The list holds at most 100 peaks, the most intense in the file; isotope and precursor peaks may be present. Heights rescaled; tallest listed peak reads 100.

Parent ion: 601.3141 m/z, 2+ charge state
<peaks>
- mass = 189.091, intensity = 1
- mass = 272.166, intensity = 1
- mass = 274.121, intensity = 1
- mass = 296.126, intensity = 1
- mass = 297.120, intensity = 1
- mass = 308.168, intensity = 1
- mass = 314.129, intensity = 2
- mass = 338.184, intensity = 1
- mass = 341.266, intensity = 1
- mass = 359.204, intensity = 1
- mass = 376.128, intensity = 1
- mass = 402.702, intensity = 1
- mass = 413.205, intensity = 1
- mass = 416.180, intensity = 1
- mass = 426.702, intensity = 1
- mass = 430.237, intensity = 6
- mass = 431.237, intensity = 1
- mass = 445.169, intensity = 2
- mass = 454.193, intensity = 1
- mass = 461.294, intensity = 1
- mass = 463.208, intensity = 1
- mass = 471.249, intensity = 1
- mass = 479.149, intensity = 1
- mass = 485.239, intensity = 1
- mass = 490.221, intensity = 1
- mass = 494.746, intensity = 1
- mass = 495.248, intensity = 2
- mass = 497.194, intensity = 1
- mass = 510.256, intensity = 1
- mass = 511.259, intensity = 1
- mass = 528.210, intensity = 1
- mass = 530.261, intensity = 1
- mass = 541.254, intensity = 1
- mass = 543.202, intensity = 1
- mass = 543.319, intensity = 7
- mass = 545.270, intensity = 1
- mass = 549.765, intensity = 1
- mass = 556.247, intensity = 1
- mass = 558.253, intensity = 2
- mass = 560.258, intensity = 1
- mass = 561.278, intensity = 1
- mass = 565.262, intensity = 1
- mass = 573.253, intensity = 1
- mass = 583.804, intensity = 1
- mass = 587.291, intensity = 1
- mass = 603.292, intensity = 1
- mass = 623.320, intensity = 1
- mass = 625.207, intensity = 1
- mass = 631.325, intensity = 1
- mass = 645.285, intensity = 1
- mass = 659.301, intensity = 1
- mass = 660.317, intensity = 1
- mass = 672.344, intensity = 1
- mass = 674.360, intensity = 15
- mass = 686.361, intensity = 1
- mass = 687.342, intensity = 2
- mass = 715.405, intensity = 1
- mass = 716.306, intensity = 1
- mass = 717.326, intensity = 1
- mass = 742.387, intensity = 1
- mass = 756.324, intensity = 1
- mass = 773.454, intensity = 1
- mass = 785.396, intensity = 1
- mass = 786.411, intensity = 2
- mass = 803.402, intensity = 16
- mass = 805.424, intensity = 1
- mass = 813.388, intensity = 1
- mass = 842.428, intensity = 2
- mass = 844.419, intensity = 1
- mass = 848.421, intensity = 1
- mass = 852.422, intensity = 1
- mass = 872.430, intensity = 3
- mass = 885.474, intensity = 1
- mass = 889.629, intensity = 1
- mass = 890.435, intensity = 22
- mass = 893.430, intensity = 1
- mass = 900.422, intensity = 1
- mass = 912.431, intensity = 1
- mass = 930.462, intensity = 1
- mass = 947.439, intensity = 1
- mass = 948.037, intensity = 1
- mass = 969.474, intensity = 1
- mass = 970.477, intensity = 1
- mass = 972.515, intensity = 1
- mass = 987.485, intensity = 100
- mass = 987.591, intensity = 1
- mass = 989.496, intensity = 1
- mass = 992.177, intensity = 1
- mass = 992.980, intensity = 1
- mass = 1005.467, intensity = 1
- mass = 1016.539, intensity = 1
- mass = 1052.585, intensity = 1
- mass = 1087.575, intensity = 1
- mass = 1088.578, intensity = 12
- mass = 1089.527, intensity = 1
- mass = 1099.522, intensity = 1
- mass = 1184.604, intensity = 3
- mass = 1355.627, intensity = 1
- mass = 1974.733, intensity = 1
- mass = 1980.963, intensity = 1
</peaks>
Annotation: y2+ +PR 272.166, y4+ +SA 430.237, y5+ +L 543.319, y6+ +M 674.360, y7+ +E 803.402, y8+ +S 890.435, y9+ +P 987.485, b6+ 659.301, y7-H2O+ 785.396, y8-H2O+ 872.430, y9-H2O+ 969.474, y9-H2O++ 485.239, b5-H2O+ 510.256, int. PSEM 445.169, int. PSEML 558.253, int. PSEMLS 645.285, y4+ isotope 431.237, y9-H2O+ isotope 970.477
Ranking:
#1 ITPSEMLSAPR | secure, 99%
Modified residues: none; Error: -3.0 ppm; Intensity explained: 74%; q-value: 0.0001; Protein: Dipeptidyl-peptidase V (PDIGIT_LOCUS14512, A0A9W4XWS1); Protein positions: 19-29; Termini: one end was not made by the enzyme; Order not shown by the fragments: I1-T2, S8-A9, P10-R11

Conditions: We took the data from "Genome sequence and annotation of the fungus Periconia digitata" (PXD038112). The sample under study is from Periconia digitata. The sample: strain: Y3 (CNCM I-4278); material: mycelium. Proteins were subjected to digestion with trypsin. Acquisition instrument: timsTOF Pro.